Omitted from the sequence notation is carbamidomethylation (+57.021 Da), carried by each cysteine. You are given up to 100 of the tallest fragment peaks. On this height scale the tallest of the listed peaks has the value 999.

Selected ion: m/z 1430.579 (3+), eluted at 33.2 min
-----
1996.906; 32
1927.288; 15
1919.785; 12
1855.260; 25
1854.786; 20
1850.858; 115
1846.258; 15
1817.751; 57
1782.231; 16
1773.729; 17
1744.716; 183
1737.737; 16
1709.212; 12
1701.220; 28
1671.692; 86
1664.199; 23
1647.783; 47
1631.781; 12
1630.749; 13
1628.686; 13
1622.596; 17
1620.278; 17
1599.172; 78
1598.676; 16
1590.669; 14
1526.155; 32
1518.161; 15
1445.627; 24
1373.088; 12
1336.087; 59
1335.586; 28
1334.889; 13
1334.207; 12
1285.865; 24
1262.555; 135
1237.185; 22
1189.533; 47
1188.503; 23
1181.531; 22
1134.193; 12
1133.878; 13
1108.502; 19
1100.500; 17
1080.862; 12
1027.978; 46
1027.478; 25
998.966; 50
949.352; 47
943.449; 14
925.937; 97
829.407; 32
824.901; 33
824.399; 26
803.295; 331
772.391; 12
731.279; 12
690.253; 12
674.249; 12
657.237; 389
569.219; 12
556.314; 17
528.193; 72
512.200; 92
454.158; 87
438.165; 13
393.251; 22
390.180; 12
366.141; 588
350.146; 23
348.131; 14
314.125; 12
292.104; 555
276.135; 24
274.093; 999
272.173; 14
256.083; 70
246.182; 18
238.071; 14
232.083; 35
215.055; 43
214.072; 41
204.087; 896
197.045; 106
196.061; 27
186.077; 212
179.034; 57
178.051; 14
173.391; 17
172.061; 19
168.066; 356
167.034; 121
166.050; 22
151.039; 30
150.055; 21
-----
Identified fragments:
- HexNAc-2H2O oxonium, 168.066
- HexNAc-H2O oxonium, 186.077
- HexNAc oxonium, 204.087
- y2, 246.182
- NeuAc-H2O oxonium, 274.093
- FQ internal, 276.135
- NeuAc oxonium, 292.104
- HexHexNAc oxonium, 366.141
- FQN internal, 390.180
- y3, 393.251
- HexHexNAcFuc oxonium, 512.200
- Hex2HexNAc oxonium, 528.193
- y4, 556.314
- HexHexNAcNeuAc oxonium, 657.237
- y6, 772.391
- Y0^2+, 824.399
- Y0^2+ isotope, 824.901
- y7, 829.407
- Y1^2+, 925.937
- y8, 943.449
- Y1+Fuc^2+, 998.966
- Y2^2+, 1027.478
- Y2^2+ isotope, 1027.978
- Y2+Fuc^2+, 1100.500
- Y3^2+, 1108.502
- Y4^2+, 1189.533
- Y0, 1647.783
- Y1, 1850.858
- Y1+Fuc, 1996.906
Proposed peptide: LAFQNMN[Glycan:HexNAc4Hex5Fuc1NeuAc3]GSEYFVK
ID confidence: 90%
Mods: an N-glycan of composition HexNAc4Hex5Fuc1NeuAc3 on N7
Calculated mass: 4288.7021 Da
Explained intensity: 67%
Backbone bonds with an ion: 6 of 13
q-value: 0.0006
Organism: Homo sapiens
Residues the ladder does not order: L1-M6, S9-E10, V13-K14

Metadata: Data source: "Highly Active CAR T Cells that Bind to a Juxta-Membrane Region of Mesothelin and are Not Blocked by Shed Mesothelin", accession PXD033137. organism=Homo sapiens. Conditions of this sample: extract: anti-MSLN affinity-purified shed MSLN, trypsin digest; fraction: fraction 3. The protease used was trypsin. Spectra were acquired on Orbitrap Fusion.